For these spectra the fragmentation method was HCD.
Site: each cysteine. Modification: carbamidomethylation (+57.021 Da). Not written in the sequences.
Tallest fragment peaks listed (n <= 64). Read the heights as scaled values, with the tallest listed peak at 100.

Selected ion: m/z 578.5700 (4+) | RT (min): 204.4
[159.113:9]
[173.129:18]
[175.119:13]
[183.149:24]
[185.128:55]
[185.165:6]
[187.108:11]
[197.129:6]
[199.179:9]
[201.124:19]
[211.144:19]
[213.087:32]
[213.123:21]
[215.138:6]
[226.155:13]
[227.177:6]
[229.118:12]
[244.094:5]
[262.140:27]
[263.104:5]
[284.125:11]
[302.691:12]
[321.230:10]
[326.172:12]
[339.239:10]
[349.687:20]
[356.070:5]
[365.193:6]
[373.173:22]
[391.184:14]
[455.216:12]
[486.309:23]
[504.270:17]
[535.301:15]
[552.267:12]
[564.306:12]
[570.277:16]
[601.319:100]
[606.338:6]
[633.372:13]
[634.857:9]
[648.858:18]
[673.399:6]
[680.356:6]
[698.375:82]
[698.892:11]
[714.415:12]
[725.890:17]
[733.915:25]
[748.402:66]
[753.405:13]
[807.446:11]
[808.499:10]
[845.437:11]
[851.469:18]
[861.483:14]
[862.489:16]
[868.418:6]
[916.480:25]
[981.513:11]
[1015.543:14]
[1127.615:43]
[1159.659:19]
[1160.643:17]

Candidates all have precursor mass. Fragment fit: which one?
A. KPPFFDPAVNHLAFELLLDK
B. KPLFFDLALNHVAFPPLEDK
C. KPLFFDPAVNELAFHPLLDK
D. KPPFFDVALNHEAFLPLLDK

Selected: B, KPLFFDLALNHVAFPPLEDK. Count the b and y ions that match: 2 for A, 20 for B, 11 for C and 4 for D.

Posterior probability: 99%
Fragment annotation:
- 601.319: y5
- 698.375: y6
- 748.402: b6
- 185.128: internal LA
- 262.140: y2
- 916.480: y8
- 733.915: b13^2
- 183.149: internal PL-CO
- 486.309: b4
- 373.173: y3-H2O
- 349.687: y6^2
- 201.124: internal DL-CO
- 1159.659: b10
- 211.144: internal PL
- 648.858: b11^2
- 725.890: y13^2
- 504.270: y4
- 391.184: y3
- 1015.543: y9
- 861.483: b7
- 226.155: b2
- 633.372: b5
- 455.216: internal PLED
- 552.267: internal PPLED
- 229.118: internal DL
- 845.437: y7
- 807.446: b14^2
- 339.239: b3
- 321.230: b3-H2O
- 365.193: internal LNH
- 680.356: y6-H2O
- 263.104: internal FD